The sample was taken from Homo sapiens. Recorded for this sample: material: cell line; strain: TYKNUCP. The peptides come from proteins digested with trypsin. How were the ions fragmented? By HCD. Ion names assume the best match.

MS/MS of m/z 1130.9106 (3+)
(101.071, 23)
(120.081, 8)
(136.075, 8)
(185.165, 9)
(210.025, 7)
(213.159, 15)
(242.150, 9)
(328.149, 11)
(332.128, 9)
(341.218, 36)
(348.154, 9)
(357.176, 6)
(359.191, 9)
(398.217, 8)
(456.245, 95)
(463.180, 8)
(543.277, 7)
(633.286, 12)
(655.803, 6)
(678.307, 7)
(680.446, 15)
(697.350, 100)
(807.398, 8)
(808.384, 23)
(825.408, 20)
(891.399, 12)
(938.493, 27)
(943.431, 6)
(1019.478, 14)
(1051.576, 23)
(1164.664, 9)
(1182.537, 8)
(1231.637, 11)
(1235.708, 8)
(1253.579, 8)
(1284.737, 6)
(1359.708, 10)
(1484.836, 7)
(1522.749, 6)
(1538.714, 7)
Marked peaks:
ion	m/z
y3 +PDK	359.191
y4 +P	456.245
y5 +S	543.277
y7 +PG	697.350
y8 +Q	825.408
y9 +L	938.493
y10 +L	1051.576
y11 +I	1164.664
y12 +A	1235.708
b2 +VL	213.159
b3 +Q	341.218
b11	1231.637
b13 +QY	1522.749
y8-H2O	807.398
y8-NH3	808.384
a2	185.165
int. LQ	242.150
int. FEA	348.154
int. AGLD	357.176
int. DFEA	463.180
int. PPPEQE	678.307
immonium Q	101.071
immonium F	120.081
immonium Y	136.075
Likeliest peptide: VLQPPPEQENVQYAGLDFEAILLQPGSPPDK picked at isotope +1 (prob. 90%)
Elemental formula: C154H237N37O49
Intensity explained: 77%
Bond coverage: 13 of 30
Protein's organism: Homo sapiens